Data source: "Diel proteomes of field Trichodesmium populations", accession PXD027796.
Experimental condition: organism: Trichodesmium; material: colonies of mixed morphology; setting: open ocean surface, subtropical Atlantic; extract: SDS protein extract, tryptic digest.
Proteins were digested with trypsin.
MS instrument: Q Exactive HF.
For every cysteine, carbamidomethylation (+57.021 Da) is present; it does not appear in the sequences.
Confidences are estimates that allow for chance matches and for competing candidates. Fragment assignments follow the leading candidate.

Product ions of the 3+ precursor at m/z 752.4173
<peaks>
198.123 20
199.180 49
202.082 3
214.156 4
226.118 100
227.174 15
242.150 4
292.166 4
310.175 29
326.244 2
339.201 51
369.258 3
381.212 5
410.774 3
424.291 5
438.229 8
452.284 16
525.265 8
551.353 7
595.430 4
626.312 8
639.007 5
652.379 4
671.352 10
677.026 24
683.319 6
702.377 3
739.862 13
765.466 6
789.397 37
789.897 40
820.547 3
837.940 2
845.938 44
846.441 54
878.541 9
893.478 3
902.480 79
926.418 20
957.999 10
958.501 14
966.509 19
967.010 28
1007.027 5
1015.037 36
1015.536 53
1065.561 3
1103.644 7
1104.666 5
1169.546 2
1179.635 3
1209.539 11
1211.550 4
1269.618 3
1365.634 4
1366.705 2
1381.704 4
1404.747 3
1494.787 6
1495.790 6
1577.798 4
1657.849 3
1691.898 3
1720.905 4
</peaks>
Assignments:
310.18  y2
381.21  y3
438.23  y4
525.27  y5
626.31  y6
926.42  y9
1209.54  y12
1365.63  y13
683.32  y13^2
739.86  y14^2
1577.80  y15
789.40  y15^2
845.94  y16^2
902.48  y17^2
966.51  y18^2
1015.04  y19^2
677.03  y19^3
227.17  b2
452.28  b4
292.17  y2-H2O
893.48  y17-H2O^2
958.00  y18-NH3^2
199.18  a2
424.29  a4
198.12  internal-PQ-CO
214.16  internal-QL-CO
226.12  internal-PQ
242.15  internal-QL
326.24  internal-LIV
339.20  internal-IPQ
369.26  internal-VIR
551.35  internal-PQLIV
789.90  y15^2 isotope
846.44  y16^2 isotope
958.50  y18-NH3^2 isotope
967.01  y18^2 isotope
1015.54  y19^2 isotope
Rank 1: LIPQLIVIRPADGNETSGAYK (99%)
Modified residues: none; Chemical formula: C101H167N27O31; Monoisotopic mass: 2254.2321 Da; Mass error: -0.9 ppm; Cleavages seen: 14 of 20; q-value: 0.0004; Precursor neutral mass: 2254.230 Da; Stretches of unproven order: P10-D12, G13-E15, Y20-K21